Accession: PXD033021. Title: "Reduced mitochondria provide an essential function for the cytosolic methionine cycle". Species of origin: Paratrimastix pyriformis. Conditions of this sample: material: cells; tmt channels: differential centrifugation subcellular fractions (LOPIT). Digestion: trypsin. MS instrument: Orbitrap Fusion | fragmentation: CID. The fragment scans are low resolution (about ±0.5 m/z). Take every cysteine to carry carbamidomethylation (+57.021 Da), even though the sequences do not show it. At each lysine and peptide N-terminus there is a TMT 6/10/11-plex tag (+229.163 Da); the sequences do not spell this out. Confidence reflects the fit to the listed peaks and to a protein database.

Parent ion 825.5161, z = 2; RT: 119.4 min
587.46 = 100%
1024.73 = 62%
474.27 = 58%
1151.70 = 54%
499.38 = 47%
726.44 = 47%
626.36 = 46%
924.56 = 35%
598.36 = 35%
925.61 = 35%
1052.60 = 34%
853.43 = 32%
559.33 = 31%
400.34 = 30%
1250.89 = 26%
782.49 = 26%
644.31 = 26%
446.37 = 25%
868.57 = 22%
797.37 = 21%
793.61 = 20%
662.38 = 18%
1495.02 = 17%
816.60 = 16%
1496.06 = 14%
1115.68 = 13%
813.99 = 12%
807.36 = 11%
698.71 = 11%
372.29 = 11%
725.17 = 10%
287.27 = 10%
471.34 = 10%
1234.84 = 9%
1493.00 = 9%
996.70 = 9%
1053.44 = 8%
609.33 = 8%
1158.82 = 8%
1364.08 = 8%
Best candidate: GLVVQAAGVPILQR
Confidence: 99%
Formula: C72[13C]4H133N20[15N]O19; Explained intensity: 58%; Protein match: tRNA-splicing endonuclease positive effector (PAPYR_10549, A0ABQ8U5S2); Location: 917-930
Annotation:
287.27	b1
372.29	a2
400.34	b2
471.34	a3
499.38	b3
598.36	b4
609.33	y5-NH3
626.36	y5
726.44	b5
782.49	y7
797.37	b6
816.60	precursor-H2O²⁺
853.43	y8
868.57	b7
924.56	y9
1024.73	b9
1052.60	y10
1053.44	y10 iso1
1151.70	y11
1234.84	b11
1250.89	y12
1364.08	y13